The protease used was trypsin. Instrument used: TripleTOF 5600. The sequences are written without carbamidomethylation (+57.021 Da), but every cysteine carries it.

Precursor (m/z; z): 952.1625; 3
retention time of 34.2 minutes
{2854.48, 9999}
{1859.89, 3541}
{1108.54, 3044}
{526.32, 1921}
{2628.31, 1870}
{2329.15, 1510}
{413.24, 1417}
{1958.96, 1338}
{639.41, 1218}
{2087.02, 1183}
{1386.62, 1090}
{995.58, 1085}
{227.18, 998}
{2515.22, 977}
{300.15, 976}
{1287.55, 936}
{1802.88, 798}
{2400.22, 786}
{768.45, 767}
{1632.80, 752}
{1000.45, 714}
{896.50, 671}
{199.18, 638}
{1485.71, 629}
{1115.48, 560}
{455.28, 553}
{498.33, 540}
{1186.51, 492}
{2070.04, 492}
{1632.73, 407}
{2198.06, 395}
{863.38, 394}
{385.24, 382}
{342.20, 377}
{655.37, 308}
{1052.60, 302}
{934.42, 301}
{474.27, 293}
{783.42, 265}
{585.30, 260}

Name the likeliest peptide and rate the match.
{"IILDAIEQVGGIFVVTADHGNAEDMVK": "very strong"}

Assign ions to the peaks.
2854.48 (parent) | 1859.89 (y18) | 1108.54 (y21++) | 526.32 (b5) | 2628.31 (y25) | 2329.15 (y22) | 413.24 (int ILDA) | 1958.96 (y19) | 639.41 (b6) | 2087.02 (y20) | 1386.62 (y13) | 995.58 (b9) | 227.18 (b2) | 2515.22 (y24) | 300.15 (int LDA) | 1287.55 (y12) | 1802.88 (y17) | 2400.22 (y23) | 768.45 (b7) | 1632.80 (y15) | 1000.45 (y9) | 896.50 (b8) | 199.18 (a2) | 1485.71 (y14) | 1115.48 (y10) | 455.28 (b4) | 498.33 (a5) | 1186.51 (y11) | 2198.06 (y21-H2O) | 863.38 (y8) | 342.20 (int ILD) | 1052.60 (b10)

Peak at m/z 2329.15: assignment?
That's y22 at m/z 2329.15, in other words the last 22 residues (IEQVGGIFVVTADHGNAEDMVK), charge 1+.

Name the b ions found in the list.
b2, b4, b5, b6, b7, b8, b9 and b10.